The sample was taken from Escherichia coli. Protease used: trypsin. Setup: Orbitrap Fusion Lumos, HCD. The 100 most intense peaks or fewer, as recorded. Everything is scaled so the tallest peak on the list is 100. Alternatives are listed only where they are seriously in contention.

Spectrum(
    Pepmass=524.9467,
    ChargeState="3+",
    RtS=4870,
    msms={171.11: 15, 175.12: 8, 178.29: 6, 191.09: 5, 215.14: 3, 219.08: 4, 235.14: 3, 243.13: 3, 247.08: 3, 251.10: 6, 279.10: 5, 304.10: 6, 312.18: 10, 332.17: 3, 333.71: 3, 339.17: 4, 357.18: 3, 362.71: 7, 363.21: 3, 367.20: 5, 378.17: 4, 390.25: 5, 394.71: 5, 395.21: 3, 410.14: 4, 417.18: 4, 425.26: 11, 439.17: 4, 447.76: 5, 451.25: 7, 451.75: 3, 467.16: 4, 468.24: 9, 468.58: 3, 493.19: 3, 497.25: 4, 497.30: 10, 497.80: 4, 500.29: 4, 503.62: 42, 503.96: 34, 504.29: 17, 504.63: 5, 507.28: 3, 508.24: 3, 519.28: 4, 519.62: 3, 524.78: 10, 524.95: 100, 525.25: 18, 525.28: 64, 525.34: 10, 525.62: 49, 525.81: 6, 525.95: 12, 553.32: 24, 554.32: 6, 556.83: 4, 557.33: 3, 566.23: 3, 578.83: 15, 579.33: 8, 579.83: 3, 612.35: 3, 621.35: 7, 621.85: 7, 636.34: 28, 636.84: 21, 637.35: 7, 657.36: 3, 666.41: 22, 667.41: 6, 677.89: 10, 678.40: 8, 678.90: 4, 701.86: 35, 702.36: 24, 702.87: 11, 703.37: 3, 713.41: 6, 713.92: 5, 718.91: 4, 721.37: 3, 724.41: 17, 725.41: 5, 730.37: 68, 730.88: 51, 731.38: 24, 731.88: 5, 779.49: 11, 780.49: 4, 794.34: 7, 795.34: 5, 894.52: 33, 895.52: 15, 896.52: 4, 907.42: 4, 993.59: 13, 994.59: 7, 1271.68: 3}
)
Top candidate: LGMDYVDILQIHR, probability 0.99
Modifications: none | Calculated mass: 1571.8130 Da | Bonds covered: 12 of 12 | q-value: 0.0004 | Organism: Escherichia coli | Order taken from the database: none
Fragment ions: p^3+ = 524.95, y12^2+ = 730.37, p^3+ M+1 = 525.28, y12^2+ M+1 = 730.88, p^3+ M+2 = 525.62, y11^2+ = 701.86, y7 = 894.52, y10^2+ = 636.34, y4 = 553.32, y12^2+ M+2 = 731.38, y11^2+ M+1 = 702.36, y5 = 666.41, y10^2+ M+1 = 636.84, y9^2+ = 578.83, b2 = 171.11, y7 M+1 = 895.52, y8 = 993.59, p^3+ M+3 = 525.95, y11^2+ M+2 = 702.87, y3 = 425.26, y6 = 779.49, y8^2+ = 497.30, y2 = 312.18, y11^3+ = 468.24, y9^2+ M+1 = 579.33, y1 = 175.12, b7 = 794.34, y8 M+1 = 994.59, y10^2+ M+2 = 637.35, y5 M+1 = 667.41, internal DY-CO = 251.10, internal GMD = 304.10, y4 M+1 = 554.32, y6^2+ = 390.25, y7^2+ = 447.76, y12^2+ M+3 = 731.88, internal DY = 279.10, b7 M+1 = 795.34, y6 M+1 = 780.49, b4 = 417.18, y7 M+2 = 896.52, internal DYV = 378.17, y8^2+ M+1 = 497.80, internal MD-CO = 219.08, internal GMDY = 467.16, b8 = 907.42, internal MDY = 410.14, y11^3+ M+1 = 468.58, y11^2+ M+3 = 703.37, internal DYVD = 493.19, y10 = 1271.68, y12-H2O^2+ = 721.37, internal MD = 247.08, y9^2+ M+2 = 579.83, y5^2+ = 333.71